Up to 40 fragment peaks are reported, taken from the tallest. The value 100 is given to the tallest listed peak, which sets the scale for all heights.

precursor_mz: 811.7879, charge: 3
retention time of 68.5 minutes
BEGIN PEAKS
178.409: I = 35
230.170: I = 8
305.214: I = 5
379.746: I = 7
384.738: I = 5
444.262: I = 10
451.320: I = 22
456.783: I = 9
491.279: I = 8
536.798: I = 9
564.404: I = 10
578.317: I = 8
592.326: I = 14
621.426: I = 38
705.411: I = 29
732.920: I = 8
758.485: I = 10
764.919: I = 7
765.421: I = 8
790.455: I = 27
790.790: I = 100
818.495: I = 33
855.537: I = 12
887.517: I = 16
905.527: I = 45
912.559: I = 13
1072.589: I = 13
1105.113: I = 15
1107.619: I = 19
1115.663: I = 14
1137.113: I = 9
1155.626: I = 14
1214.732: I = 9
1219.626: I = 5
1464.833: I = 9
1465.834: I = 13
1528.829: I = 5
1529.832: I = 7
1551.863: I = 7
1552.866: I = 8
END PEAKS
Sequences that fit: {"[+304.2071]-GETLLSPLVM[+15.9949]C[+57.0215]GPHGLK[+304.2071]": "99%"}
Error: +0.1 ppm; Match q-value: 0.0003; Species: Homo sapiens; Residues whose order the peaks leave open: G1-E2, P7-L8
Fragment assignments:
  905.527 b(6)
  621.426 y(3)
  818.495 b(5)
  705.411 b(4)
  790.455 p-CH4SO^3
  451.320 y(1)
  887.517 b(6)-H2O
  1155.626 y(8)-CH4SO
  592.326 b(3)
  1115.663 b(8)
  912.559 y(6)
  1465.834 y(11)-CH4SO M+1
  1072.589 y(7)
  855.537 y(5)
  564.404 y(2)
  758.485 y(4)
  1214.732 b(9)
  1464.833 y(11)-CH4SO
  456.783 y(6)^2
  536.798 y(7)^2
  1552.866 y(12)-CH4SO M+1
  491.279 b(2)
  765.421 y(11)^2 M+1
  732.920 y(11)-CH4SO^2
  379.746 y(4)^2
  764.919 y(11)^2
  1551.863 y(12)-CH4SO
  1529.832 y(11) M+1
  305.214 intact tag
  1219.626 y(8)
  1528.829 y(11)

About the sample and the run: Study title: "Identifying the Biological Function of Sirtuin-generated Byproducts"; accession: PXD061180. The material is from Homo sapiens. Sample details: strain: HCT116; material: cell lysate; extract: soluble fraction after 48-58 °C heat gradient; multiplexed treatments: water control, O-acetyl-ADP-ribose, ADP-ribose, nicotinamide, NAD, AMP (1 mM each). The digestion used trypsin. Precursors were fragmented using HCD; instrument: Orbitrap Fusion Lumos.